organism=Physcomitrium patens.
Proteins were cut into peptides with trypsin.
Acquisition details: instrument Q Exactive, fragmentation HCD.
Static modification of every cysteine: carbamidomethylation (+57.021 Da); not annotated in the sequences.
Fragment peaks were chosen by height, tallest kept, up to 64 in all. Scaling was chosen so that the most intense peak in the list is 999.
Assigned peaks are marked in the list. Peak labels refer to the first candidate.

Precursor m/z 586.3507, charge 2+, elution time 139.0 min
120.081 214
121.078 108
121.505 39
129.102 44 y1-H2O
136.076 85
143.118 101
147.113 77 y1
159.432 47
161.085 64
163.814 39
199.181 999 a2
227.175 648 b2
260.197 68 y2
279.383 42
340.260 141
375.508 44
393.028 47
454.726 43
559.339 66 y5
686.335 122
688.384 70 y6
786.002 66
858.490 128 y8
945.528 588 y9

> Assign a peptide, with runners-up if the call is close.
LISGLEEAVLK
Estimated confidence: firm, 99%
Not ruled out: none

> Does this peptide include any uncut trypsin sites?
None were missed.

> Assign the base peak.
m/z 199.181, ion a2, the first 2 residues (LI), charge 1+, minus CO.